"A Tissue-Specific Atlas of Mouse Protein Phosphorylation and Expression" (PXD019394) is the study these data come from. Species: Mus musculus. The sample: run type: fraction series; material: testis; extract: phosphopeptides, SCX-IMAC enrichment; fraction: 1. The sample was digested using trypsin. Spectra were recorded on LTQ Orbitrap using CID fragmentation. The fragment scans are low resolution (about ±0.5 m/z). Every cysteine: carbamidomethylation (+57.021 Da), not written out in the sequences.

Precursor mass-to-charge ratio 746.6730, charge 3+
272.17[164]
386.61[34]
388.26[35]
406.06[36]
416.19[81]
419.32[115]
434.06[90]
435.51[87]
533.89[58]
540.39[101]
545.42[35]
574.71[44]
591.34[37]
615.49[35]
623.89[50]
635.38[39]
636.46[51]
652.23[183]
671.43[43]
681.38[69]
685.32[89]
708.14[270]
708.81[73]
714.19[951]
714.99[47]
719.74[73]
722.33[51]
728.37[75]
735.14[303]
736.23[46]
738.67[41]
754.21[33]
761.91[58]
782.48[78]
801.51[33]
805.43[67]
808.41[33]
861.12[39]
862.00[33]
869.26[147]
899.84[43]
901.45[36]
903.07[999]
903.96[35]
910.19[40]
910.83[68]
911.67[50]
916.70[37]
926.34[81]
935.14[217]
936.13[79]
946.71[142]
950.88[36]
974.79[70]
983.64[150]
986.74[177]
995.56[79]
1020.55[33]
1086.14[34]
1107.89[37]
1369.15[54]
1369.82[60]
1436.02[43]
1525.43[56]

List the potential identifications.
TFGGAPGFSLGS[Phospho]PLSS[Phospho]PVFPR
How sure: high, 95%

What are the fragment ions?
272.17 [y2], 419.32 [y3], 869.26 [y7], 435.51 [y7^2], 540.39 [y9^2], 623.89 [y10^2], 652.23 [y11^2], 708.81 [y12^2], 903.07 [y16^2], 995.56 [y19^2], 434.06 [b5], 735.14 [b8], 685.32 [b14^2], 574.71 [y10-H3PO4^2], 805.43 [y15-H3PO4^2], 946.71 [y19-H3PO4^2], 416.19 [b5-H2O], 636.46 [b14-H3PO4^2], 719.74 [b15-H2O^2], 1525.43 [b16-H3PO4], 901.45 [b18-H2O^2], 935.14 [b19-H3PO4^2 or b10], 983.64 [b20-H3PO4^2 or b19^2], 986.74 [y19-H2O^2 or y19-NH3^2], 714.19 [prec-H3PO4^3], 736.23 [b8 iso1]

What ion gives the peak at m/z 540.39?
mz=540.39; ion=y9^2; description=the last 9 residues (PLSSPVFPR), charge 2+